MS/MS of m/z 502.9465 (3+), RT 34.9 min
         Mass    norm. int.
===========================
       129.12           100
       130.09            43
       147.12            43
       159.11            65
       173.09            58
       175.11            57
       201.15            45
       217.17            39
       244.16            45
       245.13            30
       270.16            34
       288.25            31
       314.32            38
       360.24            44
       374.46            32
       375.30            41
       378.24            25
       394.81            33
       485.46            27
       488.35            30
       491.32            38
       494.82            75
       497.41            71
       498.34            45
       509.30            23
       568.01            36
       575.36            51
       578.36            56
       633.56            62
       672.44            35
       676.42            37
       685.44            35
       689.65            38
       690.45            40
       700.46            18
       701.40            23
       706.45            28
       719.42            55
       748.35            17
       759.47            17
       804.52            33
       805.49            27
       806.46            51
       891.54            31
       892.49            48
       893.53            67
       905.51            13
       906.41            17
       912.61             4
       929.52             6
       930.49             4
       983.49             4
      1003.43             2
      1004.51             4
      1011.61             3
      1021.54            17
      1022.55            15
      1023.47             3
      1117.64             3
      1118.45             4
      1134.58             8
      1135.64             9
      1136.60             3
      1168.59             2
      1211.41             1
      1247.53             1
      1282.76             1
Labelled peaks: 159.11: imm(W), 175.11: y1, 568.01: y8^2+, 578.36: y4, 633.56: y9^2+, 706.45: y5, 892.49: y6, 912.61: b7-17, 929.52: b7, 930.49: b7 isotope, 1003.43: y7-18, 1004.51: y7-17, 1021.54: y7, 1117.64: y8-17, 1134.58: y8
Sequence: KLMLEWQFQKR
Reliability: 99%
Mods: none; Calculated mass: 1505.8177 Da; Precursor mass error: -0.0 ppm; Backbone bonds with an ion: 7 of 10; Protein match: Afadin (Afdn, Q9QZQ1); Location: 1557-1567; Species: Mus musculus; Residues whose order the peaks leave open: K1-L2, F8-K10

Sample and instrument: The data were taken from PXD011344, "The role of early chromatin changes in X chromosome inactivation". Species sampled: Mus musculus. Recorded for this sample: strain: TX1072 female embryonic stem cell line or derived clone; material: embryonic stem cell nuclear extract; extract: anti-FLAG immunoprecipitation, on-bead digest. The peptides result from digestion with trypsin. Spectra were acquired by HCD fragmentation; the instrument was Orbitrap Fusion. MS2 resolution: low (0.5 m/z tolerance).